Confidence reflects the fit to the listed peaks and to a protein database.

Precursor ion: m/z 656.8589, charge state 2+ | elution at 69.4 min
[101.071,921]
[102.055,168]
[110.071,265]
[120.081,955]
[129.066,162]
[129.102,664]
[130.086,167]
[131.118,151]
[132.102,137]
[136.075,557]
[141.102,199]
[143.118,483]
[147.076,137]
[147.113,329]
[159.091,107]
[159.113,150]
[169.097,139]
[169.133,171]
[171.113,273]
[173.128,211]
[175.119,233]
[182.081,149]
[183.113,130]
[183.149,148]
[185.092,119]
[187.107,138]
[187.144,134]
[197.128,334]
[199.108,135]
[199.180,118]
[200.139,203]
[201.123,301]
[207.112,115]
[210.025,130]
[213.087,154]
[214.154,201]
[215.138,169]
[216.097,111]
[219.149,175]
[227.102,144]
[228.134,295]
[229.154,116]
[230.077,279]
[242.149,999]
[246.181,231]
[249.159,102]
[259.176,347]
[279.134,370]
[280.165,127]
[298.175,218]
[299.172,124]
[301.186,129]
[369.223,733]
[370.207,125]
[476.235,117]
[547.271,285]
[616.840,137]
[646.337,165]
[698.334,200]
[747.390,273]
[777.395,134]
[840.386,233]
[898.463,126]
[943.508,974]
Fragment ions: a2 = 101.071; b2 = 129.066; y1-18 = 129.102; y1-17 = 130.086; y1 = 147.113; a3 = 214.154; y2-17 = 229.154; b3 = 242.149; y2 = 246.181; int PVT-18 = 280.165; int PVT = 298.175; int GLQ = 299.172; b4 = 370.207; y4 = 476.235; y5 = 547.271; y6 = 646.337; y7 = 747.390; y9 = 943.508
Sequence: AGLQPVTVADDVK
Confidence in the match: 0.99
Next best: none in contention
Formula: C57H97N15O20 | Cleavages seen: 9 of 12 | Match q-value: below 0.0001 | Protein match: Protein RCC2 homolog (rcc2, Q6NYE2) | Location: 53-65 | Order not fixed by the main ion series: A1-G2, P5-V6

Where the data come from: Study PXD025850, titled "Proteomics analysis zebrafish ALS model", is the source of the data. Organism: Danio rerio. Proteomics of 6 day old zebrafish larvae comparing a stable C9orf72 knockdown line (C9-miR, synthetic miRNA) with wild-type siblings. The study asks how reduced C9orf72 function alters the larval proteome in an ALS/FTD model. Proteins were digested with trypsin. For these measurements the instrument was Q Exactive.